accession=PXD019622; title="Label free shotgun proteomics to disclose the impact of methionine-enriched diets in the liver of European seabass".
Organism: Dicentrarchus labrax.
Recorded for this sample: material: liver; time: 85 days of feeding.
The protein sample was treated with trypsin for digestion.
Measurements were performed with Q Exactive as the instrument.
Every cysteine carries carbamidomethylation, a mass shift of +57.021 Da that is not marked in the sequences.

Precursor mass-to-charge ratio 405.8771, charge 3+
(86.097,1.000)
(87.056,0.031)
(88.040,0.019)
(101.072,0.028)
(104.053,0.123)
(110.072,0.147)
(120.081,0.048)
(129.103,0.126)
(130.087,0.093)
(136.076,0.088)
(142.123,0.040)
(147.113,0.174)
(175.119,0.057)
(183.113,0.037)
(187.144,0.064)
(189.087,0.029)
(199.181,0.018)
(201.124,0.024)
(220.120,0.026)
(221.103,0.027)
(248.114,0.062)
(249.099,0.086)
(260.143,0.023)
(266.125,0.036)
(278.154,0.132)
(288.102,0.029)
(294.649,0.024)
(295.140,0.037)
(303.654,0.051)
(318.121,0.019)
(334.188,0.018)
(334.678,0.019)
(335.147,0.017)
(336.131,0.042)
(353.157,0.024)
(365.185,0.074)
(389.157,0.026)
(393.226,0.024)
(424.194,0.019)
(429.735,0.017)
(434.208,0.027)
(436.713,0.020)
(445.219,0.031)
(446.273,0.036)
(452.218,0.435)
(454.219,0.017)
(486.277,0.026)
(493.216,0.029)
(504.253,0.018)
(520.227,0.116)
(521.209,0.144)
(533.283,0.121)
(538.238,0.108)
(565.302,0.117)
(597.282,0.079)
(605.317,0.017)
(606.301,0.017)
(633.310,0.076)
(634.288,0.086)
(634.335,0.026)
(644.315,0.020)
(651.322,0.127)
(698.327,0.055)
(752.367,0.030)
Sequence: QHSANLISSMK
Reliability: almost certain, 99%
Chemical formula: C50H86N16O17S
Theoretical neutral mass: 1214.6078 Da
Error: +1.4 ppm
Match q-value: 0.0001
Order taken from the database: Q1-H2
Explained peaks: 147.11 is y1 | 278.15 is y2 | 365.19 is y3 | 452.22 is y4 | 565.30 is y5 | 266.13 is b2 | 353.16 is b3 | 424.19 is b4 | 538.24 is b5 | 651.32 is b6 | 129.10 is y1-H2O | 130.09 is y1-NH3 | 260.14 is y2-H2O | 434.21 is y4-H2O | 248.11 is b2-H2O | 249.10 is b2-NH3 | 335.15 is b3-H2O | 336.13 is b3-NH3 | 520.23 is b5-H2O | 521.21 is b5-NH3 | 633.31 is b6-H2O | 101.07 is a1 | 183.11 is int IS-H2O | 201.12 is int IS | 86.10 is imm. L/I | 87.06 is imm. N | 104.05 is imm. M | 110.07 is imm. H